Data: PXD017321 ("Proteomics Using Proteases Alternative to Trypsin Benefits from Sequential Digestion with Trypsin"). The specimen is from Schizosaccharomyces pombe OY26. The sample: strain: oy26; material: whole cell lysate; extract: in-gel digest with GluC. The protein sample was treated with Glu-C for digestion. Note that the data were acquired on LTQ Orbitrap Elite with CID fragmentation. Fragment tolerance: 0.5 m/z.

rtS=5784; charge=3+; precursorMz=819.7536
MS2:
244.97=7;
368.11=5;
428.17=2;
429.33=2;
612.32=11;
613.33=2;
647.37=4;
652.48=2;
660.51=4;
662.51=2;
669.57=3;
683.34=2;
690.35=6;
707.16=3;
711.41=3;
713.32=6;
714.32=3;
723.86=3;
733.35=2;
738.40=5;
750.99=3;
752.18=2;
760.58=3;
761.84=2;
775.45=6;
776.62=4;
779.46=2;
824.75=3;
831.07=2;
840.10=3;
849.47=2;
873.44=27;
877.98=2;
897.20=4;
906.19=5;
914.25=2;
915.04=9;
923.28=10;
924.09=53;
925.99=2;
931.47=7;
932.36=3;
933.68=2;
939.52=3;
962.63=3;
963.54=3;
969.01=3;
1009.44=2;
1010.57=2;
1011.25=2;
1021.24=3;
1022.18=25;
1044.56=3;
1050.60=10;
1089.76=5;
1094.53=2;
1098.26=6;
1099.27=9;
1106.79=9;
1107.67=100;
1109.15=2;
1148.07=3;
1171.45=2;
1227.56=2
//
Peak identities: 612.32 = y6, 713.32 = y7 +T, 428.17 = b4, 690.35 = b6 +YV, 931.47 = b8 +LK, 1094.53 = b9 +Y, 750.99 = b12(2+) +KDY, 873.44 = b14(2+) +LM, 923.28 = b15(2+) +T, 1106.79 = b19(2+), 939.52 = y9-H2O, 775.45 = a7, 613.33 = y6 M+1, 714.32 = y7 M+1, 932.36 = b8 M+1
Rank 1: GVRDYVLKYKDYLMTPVGNPE
Confidence in the match: high, 99%
Modified residues: none; Molecular formula: C112H173N27O33S; Calculated monoisotopic mass: 2456.2410 Da; Precursor error: -0.8 ppm; Taxon: Schizosaccharomyces pombe; Observed mass: 2456.239 Da